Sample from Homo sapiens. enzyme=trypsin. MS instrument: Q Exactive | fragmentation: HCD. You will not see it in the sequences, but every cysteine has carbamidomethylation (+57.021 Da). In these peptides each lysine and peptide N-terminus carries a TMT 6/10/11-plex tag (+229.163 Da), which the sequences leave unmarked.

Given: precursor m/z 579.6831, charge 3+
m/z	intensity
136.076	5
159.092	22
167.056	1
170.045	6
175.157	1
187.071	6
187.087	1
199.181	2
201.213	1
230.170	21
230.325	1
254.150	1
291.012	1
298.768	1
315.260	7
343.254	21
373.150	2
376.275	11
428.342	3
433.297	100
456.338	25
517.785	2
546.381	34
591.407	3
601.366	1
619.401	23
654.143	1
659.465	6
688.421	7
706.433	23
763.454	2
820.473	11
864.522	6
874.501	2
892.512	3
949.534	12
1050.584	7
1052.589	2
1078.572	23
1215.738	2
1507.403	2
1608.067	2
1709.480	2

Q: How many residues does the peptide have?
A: Residue count: 11.

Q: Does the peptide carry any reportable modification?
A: No modification to report.

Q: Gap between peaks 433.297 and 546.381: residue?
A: Peak-to-peak difference 113.084; matches leucine or isoleucine (L/I), residue mass 113.084.

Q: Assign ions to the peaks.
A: 376.275: y1 +K; 433.297: y2 +G; 546.381: y3 +L; 659.465: y4 +L; 343.254: b1 +I; 456.338: b2 +L; 619.401: b3 +Y; 706.433: b4 +S; 892.512: b5 +W; 949.534: b6 +G; 1078.572: b7 +E; 688.421: b4-H2O; 874.501: b5-H2O; 315.260: a1; 428.342: a2; 591.407: a3; 864.522: a5; 1050.584: a7; 187.071: internal GE; 373.150: internal WGE; 136.076: imm. Y; 159.092: imm. W; 230.170: whole tag

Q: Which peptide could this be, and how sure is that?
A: ILYSWGELLGK
Chance of being right: 0.99

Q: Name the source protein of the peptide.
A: Rab GTPase-activating protein 1-like (RABGAP1L, Q5R372), residues 509 to 519.

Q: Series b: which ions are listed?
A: b1, b2, b3, b4, b5, b6 and b7.

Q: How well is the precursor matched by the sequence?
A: m/z (calc) = 579.6832; error = -0.2 ppm.